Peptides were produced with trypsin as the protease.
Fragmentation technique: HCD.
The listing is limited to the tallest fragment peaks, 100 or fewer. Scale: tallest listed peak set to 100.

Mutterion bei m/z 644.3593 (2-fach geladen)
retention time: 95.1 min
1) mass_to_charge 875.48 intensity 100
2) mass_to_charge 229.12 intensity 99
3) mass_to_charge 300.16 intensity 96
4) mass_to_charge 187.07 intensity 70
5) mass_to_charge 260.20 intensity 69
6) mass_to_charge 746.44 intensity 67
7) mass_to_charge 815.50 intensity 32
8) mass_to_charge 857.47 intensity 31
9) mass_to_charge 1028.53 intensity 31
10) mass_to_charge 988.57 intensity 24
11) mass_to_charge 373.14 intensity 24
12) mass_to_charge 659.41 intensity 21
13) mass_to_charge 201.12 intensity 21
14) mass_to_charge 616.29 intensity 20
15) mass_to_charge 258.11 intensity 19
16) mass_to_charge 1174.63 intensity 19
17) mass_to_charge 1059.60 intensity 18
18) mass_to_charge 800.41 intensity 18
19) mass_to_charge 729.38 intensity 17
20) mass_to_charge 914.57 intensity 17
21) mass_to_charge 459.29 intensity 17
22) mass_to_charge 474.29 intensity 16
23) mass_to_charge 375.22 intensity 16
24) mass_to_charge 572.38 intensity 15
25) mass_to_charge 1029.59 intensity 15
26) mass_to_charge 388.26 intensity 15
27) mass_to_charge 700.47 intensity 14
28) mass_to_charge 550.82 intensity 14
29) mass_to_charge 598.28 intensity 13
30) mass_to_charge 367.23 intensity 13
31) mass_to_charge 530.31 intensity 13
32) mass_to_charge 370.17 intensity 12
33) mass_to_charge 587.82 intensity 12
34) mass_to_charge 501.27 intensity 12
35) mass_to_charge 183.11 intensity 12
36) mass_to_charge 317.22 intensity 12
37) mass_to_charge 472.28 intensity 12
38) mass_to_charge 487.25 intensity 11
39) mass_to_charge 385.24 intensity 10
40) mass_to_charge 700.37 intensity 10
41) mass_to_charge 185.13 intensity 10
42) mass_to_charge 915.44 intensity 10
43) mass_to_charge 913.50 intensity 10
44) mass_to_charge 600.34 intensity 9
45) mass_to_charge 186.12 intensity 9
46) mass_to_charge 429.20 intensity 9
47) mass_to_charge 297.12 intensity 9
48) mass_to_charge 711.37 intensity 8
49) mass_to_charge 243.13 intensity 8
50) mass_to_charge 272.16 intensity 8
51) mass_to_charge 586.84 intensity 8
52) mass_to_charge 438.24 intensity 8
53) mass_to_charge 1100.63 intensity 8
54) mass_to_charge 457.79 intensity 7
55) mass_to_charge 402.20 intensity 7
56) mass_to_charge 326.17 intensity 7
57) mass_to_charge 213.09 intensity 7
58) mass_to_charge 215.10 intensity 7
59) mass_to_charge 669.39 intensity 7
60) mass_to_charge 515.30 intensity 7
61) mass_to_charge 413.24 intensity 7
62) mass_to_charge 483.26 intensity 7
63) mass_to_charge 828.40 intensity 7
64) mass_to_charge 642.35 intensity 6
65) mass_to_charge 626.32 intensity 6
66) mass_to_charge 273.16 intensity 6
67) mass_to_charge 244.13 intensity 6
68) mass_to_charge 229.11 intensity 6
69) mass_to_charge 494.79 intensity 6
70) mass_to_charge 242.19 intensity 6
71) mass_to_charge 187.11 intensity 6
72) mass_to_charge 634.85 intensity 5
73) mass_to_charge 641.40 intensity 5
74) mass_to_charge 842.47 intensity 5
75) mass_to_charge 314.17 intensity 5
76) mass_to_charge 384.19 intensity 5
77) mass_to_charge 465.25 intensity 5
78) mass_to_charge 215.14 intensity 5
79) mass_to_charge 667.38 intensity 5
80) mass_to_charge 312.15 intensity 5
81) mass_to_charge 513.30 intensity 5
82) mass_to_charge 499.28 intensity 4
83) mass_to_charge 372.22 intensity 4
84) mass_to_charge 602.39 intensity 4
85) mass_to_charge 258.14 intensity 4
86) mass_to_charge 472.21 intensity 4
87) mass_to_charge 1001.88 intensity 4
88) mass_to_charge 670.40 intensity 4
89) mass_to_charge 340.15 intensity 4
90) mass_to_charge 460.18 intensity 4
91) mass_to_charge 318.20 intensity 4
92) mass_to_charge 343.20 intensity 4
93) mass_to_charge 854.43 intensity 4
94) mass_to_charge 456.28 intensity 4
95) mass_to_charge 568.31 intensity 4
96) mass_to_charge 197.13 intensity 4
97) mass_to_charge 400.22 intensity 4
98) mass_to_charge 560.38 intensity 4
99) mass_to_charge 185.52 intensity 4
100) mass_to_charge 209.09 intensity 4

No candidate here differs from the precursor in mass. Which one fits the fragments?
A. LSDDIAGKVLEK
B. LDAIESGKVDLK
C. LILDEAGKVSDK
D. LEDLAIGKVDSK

Chosen: B (LDAIESGKVDLK).

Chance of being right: 0.99
Annotation: 260.20 = y2, 375.22 = y3, 474.29 = y4, 602.39 = y5, 659.41 = y6, 746.44 = y7, 875.48 = y8, 438.24 = y8 2+, 988.57 = y9, 494.79 = y9 2+, 1059.60 = y10, 530.31 = y10 2+, 1174.63 = y11, 587.82 = y11 2+, 229.12 = b2, 300.16 = b3, 413.24 = b4, 913.50 = b9, 1028.53 = b10, 242.19 = y2-H2O, 456.28 = y4-H2O, 641.40 = y6-H2O, 857.47 = y8-H2O, 201.12 = a2, 272.16 = a3, 385.24 = a4, 185.13 = internal-AI, 186.12 = internal-GK, 187.07 = internal-DA, 187.11 = internal-VD-CO, 215.10 = internal-VD, 215.14 = internal-IE-CO, 243.13 = internal-IE, 273.16 = internal-SGK, 314.17 = internal-AIE, 343.20 = internal-KVD, 372.22 = internal-SGKV, 400.22 = internal-GKVD, 402.20 = internal-ESGK, 429.20 = internal-DAIE